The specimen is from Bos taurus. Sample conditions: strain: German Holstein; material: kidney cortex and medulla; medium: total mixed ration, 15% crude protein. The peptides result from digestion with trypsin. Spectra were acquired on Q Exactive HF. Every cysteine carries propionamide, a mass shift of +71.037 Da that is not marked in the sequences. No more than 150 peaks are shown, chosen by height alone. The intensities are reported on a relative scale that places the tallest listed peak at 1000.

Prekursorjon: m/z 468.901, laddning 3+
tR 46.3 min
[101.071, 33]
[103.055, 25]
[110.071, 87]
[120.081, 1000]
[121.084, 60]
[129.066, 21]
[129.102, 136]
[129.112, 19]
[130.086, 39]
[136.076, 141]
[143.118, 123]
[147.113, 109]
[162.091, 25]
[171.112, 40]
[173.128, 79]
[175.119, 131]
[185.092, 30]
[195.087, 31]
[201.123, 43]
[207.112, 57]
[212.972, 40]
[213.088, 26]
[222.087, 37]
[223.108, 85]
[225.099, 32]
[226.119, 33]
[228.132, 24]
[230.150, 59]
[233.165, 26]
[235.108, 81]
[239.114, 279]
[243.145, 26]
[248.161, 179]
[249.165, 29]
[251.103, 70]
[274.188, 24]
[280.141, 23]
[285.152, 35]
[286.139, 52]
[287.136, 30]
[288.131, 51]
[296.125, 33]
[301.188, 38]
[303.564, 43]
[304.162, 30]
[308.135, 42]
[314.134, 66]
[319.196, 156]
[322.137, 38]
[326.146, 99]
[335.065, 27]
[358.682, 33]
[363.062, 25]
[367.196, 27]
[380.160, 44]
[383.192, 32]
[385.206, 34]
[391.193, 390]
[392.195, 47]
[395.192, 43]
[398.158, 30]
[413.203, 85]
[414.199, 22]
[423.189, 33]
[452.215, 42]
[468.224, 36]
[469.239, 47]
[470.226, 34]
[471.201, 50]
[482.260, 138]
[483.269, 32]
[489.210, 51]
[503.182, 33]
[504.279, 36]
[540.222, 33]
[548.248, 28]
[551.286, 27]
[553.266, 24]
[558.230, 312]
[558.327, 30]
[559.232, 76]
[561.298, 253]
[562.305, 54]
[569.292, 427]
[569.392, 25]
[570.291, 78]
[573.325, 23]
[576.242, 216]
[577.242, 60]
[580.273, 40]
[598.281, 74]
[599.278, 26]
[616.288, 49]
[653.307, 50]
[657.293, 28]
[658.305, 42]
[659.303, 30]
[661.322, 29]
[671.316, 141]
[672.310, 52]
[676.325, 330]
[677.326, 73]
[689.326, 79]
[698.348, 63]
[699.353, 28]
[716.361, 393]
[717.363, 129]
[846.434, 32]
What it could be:
- THSYSIFSYATK, probability 0.90
PTMs: none | Monoisotopic mass: 1403.6721 Da | Matched intensity: 61% | Source protein: Pentraxin family member (CRP, C4T8B4) | Position in protein: 65-76 | Observed mass: 1403.681 Da
Fragment annotation:
- immonium H, 110.071
- immonium F, 120.081
- immonium F 13C, 121.084
- y_1-H2O, 129.102
- y_1-NH3, 130.086
- immonium Y, 136.076
- y_1, 147.113
- internal-SI-CO, 173.128
- internal-SI, 201.123
- internal-FS-CO, 207.112
- internal-SY-CO, 223.108
- internal-HS, 225.099
- y_2-H2O, 230.150
- internal-FS, 235.108
- b_2, 239.114
- y_2, 248.161
- y_2 13C, 249.165
- internal-SY, 251.103
- y_5²⁺, 285.152
- y_3-H2O, 301.188
- b_3-H2O, 308.135
- y_3, 319.196
- b_3, 326.146
- y_6²⁺, 358.682
- internal-SYAT, 423.189
- b_4-H2O, 471.201
- y_4, 482.260
- b_4, 489.210
- a_5, 548.248
- y_5-H2O, 551.286
- b_5-H2O, 558.230
- b_5-H2O 13C, 559.232
- y_5, 569.292
- y_5 13C, 570.291
- b_5, 576.242
- b_5 13C, 577.242
- b_6-H2O, 671.316
- b_6, 689.326
- y_6-H2O, 698.348
- y_6-H2O 13C, 699.353
- y_6, 716.361
- y_6 13C, 717.363
Further peaks fit a co-eluting peptide: ETTVQGLDGLSER (3+), giving y_1 175.119, y_2 304.162, y_3 391.193, y_4 504.279, y_5 561.298, y_6 676.325, y_8 846.434